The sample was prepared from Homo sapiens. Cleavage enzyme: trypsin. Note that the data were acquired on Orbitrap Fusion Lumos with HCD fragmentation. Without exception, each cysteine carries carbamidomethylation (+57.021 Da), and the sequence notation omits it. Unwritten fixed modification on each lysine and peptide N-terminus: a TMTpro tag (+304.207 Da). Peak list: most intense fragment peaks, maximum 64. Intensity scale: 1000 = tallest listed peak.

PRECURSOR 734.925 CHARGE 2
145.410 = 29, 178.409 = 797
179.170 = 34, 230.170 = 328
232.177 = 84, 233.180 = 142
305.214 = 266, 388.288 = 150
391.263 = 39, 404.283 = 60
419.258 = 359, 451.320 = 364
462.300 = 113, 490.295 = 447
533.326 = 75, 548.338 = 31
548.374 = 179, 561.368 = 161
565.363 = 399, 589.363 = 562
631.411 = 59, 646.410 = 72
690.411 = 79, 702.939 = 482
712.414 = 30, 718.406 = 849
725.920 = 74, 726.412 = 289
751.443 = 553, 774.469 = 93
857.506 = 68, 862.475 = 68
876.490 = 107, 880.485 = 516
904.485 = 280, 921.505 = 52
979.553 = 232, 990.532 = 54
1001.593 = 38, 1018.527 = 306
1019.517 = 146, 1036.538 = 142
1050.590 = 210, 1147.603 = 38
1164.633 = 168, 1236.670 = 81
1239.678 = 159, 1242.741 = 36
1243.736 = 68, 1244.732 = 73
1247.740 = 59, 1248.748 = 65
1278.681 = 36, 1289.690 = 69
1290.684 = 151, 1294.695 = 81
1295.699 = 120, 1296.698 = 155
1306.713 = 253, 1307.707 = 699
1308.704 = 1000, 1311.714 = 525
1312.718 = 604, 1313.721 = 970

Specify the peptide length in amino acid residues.
7 residues.

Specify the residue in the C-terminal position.
Lysine, written K.

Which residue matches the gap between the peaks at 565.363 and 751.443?
For a gap of 186.080, the match is tryptophan (W), with residue mass 186.079.

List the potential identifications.
NAVEWNK
Reliability: 99%

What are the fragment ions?
y1 (451.320), y2 (565.363), y3 (751.443), y4 (880.485), y5 (979.553), y6 (1050.590), b1 (419.258), b2 (490.295), b3 (589.363), b4 (718.406), b5 (904.485), b6 (1018.527), y2-NH3 (548.338), y4-H2O (862.475), a1 (391.263), a2 (462.300), a3 (561.368), a4 (690.411), a5 (876.490), a6 (990.532), parent-H2O++ (725.920), parent-NH3++ (726.412), cleaved tag (305.214)

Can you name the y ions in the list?
y1, y2, y3, y4, y5 and y6.

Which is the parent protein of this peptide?
eIF5-mimic protein 1 (BZW2, Q9Y6E2), residues 303 to 309.

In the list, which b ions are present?
b1, b2, b3, b4, b5 and b6.